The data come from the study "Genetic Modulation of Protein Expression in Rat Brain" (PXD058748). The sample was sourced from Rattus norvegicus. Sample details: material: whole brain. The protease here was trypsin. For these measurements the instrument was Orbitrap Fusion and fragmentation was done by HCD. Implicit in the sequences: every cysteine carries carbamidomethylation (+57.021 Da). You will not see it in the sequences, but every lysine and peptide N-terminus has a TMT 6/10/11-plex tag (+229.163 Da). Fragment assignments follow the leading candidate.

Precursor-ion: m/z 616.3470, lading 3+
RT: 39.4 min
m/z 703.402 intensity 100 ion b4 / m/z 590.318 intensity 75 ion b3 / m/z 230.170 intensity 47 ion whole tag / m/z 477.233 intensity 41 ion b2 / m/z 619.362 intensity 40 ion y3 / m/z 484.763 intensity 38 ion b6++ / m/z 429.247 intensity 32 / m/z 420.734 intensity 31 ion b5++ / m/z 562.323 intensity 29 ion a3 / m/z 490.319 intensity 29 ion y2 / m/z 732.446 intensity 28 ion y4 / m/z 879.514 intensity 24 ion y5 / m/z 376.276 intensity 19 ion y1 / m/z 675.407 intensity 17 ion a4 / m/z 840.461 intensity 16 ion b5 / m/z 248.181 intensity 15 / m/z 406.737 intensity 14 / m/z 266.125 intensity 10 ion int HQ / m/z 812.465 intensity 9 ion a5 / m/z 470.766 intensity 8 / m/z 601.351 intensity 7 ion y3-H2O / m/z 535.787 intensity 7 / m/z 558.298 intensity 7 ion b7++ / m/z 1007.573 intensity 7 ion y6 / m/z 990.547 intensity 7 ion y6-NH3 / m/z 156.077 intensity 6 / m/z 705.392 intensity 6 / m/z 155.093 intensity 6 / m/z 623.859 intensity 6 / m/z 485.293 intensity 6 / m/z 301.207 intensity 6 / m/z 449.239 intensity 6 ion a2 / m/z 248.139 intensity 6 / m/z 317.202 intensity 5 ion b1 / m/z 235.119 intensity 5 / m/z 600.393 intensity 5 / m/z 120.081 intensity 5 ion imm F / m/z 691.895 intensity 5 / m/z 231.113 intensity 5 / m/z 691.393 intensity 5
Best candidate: SCLLHQFIENK
Probability correct: 99%
Also possible: nothing close
Molecular formula: C77[13C]8H137N19[15N]2O22S
Theoretical neutral mass: 1846.0177 Da
Backbone bonds with an ion: 10 of 10
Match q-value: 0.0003
Protein's organism: Rattus norvegicus
Neutral mass: 1846.019 Da